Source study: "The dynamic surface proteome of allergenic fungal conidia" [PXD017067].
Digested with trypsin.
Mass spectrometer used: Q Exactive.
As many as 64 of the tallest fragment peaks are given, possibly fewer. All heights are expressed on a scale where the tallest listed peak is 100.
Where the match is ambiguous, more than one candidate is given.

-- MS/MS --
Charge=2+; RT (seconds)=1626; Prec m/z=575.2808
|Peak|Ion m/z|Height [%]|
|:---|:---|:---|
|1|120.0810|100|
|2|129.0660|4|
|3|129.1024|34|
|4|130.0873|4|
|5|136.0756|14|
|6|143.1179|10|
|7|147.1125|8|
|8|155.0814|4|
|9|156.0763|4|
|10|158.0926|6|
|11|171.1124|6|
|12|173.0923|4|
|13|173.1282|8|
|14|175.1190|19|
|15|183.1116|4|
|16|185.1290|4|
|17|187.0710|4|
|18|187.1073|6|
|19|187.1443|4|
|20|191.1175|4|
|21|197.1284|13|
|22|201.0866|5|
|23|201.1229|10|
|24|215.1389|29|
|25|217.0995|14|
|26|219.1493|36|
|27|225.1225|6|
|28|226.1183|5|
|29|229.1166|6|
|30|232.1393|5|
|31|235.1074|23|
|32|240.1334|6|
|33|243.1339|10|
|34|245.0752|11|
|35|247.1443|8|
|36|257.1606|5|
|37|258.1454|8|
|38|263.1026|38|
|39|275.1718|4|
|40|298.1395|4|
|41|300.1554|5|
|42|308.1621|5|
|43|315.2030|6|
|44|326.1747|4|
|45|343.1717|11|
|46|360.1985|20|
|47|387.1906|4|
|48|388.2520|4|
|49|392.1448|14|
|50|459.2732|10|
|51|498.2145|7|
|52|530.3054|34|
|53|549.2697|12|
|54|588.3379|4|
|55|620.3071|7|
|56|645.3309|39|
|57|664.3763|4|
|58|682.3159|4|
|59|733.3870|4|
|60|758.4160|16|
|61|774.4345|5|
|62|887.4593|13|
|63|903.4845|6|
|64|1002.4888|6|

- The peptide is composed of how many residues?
  Length: 11 residues.

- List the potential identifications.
    FDEIDAVGGAR (0.99)

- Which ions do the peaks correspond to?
  120.0810 imm. F
129.0660 int. GA
143.1179 int. AV-CO
158.0926 y1-NH3
171.1124 int. AV
175.1190 y1
187.0710 int. DA
201.1229 int. ID-CO
215.1389 int. EI-CO
225.1225 int. EI-H2O
229.1166 int. ID
235.1074 a2
243.1339 int. EI
245.0752 int. DE
263.1026 b2
300.1554 int. IDA
343.1717 y4-NH3
360.1985 y4
392.1448 b3
530.3054 y6
645.3309 y7
758.4160 y8
887.4593 y9
1002.4888 y10